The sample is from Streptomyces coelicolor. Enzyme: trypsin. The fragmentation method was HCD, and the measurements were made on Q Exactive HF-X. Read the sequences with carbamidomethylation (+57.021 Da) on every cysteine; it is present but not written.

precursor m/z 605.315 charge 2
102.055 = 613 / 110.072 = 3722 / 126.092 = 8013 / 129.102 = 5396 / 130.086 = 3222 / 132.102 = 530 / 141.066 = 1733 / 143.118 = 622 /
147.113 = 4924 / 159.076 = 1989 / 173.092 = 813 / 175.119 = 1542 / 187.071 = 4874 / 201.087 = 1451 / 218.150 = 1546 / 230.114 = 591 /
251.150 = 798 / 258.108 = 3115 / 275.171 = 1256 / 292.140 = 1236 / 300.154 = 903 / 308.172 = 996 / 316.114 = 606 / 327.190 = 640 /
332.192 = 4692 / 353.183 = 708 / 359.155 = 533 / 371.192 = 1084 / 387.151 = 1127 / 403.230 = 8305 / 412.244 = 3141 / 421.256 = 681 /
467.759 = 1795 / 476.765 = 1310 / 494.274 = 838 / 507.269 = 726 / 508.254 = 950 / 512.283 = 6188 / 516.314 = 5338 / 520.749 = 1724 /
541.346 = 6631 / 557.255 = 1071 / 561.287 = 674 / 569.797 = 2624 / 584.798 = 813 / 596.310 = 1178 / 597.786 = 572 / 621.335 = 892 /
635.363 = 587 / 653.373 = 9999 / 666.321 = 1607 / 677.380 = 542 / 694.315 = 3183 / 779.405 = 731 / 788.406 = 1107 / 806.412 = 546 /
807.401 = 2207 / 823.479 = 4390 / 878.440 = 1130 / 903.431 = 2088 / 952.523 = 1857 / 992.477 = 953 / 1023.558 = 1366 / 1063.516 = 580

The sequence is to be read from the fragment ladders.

The precursor sits at m/z 605.315 with charge 2+, so the neutral mass is 1208.615 Da.

For the y series, read from the C-terminus and start from water plus a proton (19.018):
y1 147.113: +128.095 = K
y2 218.150: +71.037 = A
y3 275.171: +57.021 = G
y4 332.192: +57.021 = G
y5 403.230: +71.038 = A
y6 516.314: +113.084 = L/I
y7 653.373: +137.059 = H
y? 823.479: +170.106 = tentatively A + V, or G + L/I, order unknown
y? 952.523: +129.044 = E
y? 1023.558: +71.035 = A
Beyond the last y ion, up to the whole peptide (MH+): 186.06 = tentatively W, or A + D, or E + G, order unknown

b-ion series, N-terminus onward, starting at 1.007 (a proton):
b? 187.071: +186.064 = tentatively W, or A + D, or E + G, order unknown
b? 258.108: +71.037 = A
b? 387.151: +129.043 = E
b? 557.255: +170.104 = tentatively A + V, or G + L/I, order unknown
b? 694.315: +137.060 = H
b? 807.401: +113.086 = L/I
b? 878.440: +71.039 = A
b? 992.477: +114.037 = a mass that would fit N, or G + G
b? 1063.516: +71.039 = A
Going from the last b ion to the whole peptide (MH+ minus water): 128.10 = K

What the steps support is <186.064>AE<170.104>HLAGGAK; they leave the rest open. Each L may be isoleucine.

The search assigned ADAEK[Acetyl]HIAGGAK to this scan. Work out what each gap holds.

186.064: AD, 186.064 by calculation
170.104: K[Acetyl], 170.106 by calculation
Total: 1208.615 Da calculated, 1208.615 Da from the precursor.

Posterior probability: 99%
Matched peaks:
m/z 102.055: Imm-E
m/z 110.072: Imm-H
m/z 126.092: Imm-K(ac)-NH3
m/z 129.102: y(1)-H2O
m/z 130.086: y(1)-NH3
m/z 143.118: Imm-K(ac)
m/z 147.113: y(1)
m/z 159.076: a(2)
m/z 173.092: internal AE-CO
m/z 187.071: b(2)
m/z 201.087: internal AE
m/z 218.150: y(2)
m/z 230.114: a(3)
m/z 251.150: internal HI
m/z 258.108: b(3)
m/z 275.171: y(3)
m/z 300.154: internal EK[Acetyl]
m/z 308.172: internal K[Acetyl]H
m/z 316.114: internal DAE
m/z 327.190: y(7)++
m/z 332.192: y(4)
m/z 353.183: internal AEK[Acetyl]-H2O
m/z 359.155: a(4)
m/z 371.192: internal AEK[Acetyl]
m/z 387.151: b(4)
m/z 403.230: y(5)
m/z 412.244: y(8)++
m/z 421.256: internal K[Acetyl]HI
m/z 467.759: y(9)-H2O++
m/z 476.765: y(9)++
m/z 508.254: internal AEK[Acetyl]H
m/z 512.283: y(10)++
m/z 516.314: y(6)
m/z 557.255: b(5)
m/z 561.287: y(11)-NH3++
m/z 569.797: y(11)++
m/z 596.310: precursor-H2O++
m/z 653.373: y(7)
m/z 666.321: a(6)
m/z 694.315: b(6)
m/z 779.405: a(7)
m/z 807.401: b(7)
m/z 823.479: y(8)
m/z 878.440: b(8)
m/z 952.523: y(9)
m/z 992.477: b(10)
m/z 1023.558: y(10)
m/z 1063.516: b(11)